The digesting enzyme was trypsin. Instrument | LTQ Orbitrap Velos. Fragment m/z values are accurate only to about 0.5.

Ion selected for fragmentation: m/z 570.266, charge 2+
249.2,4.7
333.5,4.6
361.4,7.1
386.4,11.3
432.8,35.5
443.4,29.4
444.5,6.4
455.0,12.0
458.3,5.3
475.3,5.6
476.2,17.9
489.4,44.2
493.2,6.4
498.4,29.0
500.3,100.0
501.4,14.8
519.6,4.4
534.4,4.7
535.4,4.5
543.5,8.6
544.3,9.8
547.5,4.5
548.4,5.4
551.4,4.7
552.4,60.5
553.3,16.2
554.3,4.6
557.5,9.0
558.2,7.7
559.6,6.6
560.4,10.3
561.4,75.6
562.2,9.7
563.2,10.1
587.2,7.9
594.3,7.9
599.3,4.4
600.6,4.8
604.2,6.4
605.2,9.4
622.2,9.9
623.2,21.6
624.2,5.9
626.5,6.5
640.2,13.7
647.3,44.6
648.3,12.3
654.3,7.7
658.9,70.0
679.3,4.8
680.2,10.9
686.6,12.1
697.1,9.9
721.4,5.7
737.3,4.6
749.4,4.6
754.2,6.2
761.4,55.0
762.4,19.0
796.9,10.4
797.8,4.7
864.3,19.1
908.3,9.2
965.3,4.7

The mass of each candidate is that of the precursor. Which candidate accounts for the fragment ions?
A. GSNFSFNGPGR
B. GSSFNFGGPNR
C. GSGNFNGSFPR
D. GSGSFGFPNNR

B
Matched b and y ions per candidate: 9 for A, 13 for B, 4 for C and 7 for D.

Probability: 99%
What each peak is: b4-H2O = 361.4, y3 = 386.4, y4 = 443.4, y4 isotope = 444.5, y8^2 = 455.0, b5-H2O = 475.3, b5-NH3 = 476.2, b5 = 493.2, y9^2 = 498.4, y5 = 500.3, y5 isotope = 501.4, precursor-H2O^2 = 561.4, b6-H2O = 622.2, b6-NH3 = 623.2, b6-NH3 isotope = 624.2, b6 = 640.2, y6 = 647.3, y6 isotope = 648.3, b7-H2O = 679.3, b7-NH3 = 680.2, b7 = 697.1, b8-NH3 = 737.3, b8 = 754.2, y7 = 761.4, y7 isotope = 762.4, y8 = 908.3, b10 = 965.3